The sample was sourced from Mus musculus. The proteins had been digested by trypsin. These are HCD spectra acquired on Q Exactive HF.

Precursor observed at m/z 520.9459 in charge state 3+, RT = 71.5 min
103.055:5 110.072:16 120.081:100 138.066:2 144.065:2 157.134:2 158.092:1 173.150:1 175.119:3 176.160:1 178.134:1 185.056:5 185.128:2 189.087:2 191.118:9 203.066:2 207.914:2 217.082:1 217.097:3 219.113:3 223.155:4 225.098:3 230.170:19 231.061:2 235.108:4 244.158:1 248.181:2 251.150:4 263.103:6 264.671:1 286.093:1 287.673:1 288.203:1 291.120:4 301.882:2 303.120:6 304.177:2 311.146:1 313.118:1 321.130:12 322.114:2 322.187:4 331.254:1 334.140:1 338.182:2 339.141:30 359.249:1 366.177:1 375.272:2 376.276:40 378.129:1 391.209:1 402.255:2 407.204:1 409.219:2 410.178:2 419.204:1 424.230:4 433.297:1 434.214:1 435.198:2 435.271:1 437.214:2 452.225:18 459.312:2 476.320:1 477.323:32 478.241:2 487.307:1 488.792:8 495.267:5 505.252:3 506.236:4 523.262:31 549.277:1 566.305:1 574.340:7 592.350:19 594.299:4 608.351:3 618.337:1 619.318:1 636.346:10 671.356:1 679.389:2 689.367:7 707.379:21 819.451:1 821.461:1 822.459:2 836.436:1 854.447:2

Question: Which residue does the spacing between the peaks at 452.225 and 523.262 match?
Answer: The spacing of 71.037 matches alanine (A), whose residue mass is 71.037.

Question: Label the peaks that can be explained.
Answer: 376.276 y1 +K(tmt); 477.323 y2 +T; 592.350 y3 +D; 339.141 b3 +NSH; 452.225 b4 +I; 523.262 b5 +A; 636.346 b6 +I; 707.379 b7 +A; 854.447 b8 +F; 359.249 y1-NH3; 459.312 y2-H2O; 574.340 y3-H2O; 287.673 y3-H2O 2+; 185.056 b2-NH3; 321.130 b3-H2O; 322.114 b3-NH3; 434.214 b4-H2O; 435.198 b4-NH3; 505.252 b5-H2O; 506.236 b5-NH3; 618.337 b6-H2O; 619.318 b6-NH3; 689.367 b7-H2O; 836.436 b8-H2O; 311.146 a3; 424.230 a4; 495.267 a5; 608.351 a6; 679.389 a7; 157.134 internal IA-CO; 185.128 internal IA; 189.087 internal DT-CO; 191.118 internal AF-CO; 203.066 internal DD-CO; 217.082 internal DT; 219.113 internal AF; 223.155 internal HI-CO; 225.098 internal SH; 231.061 internal DD; 235.108 internal FD-CO; 251.150 internal HI; 263.103 internal FD; 322.187 internal HIA; 334.140 internal AFD; 338.182 internal SHI; 378.129 internal FDD; 409.219 internal SHIA; 435.271 internal HIAI; 110.072 imm H; 120.081 imm F; 230.170 whole tag

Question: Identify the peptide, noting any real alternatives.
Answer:
* NSHIAIAFDDTK(tmt), confident, 99%

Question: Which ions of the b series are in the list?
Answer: b3, b4, b5, b6, b7 and b8.

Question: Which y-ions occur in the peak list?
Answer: y1, y2 and y3.

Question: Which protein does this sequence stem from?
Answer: Laminin subunit alpha-2 (Lama2, Q60675), residues 2767 to 2778.

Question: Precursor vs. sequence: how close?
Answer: Referenced to the computed m/z of 520.9455, the error is +0.8 ppm.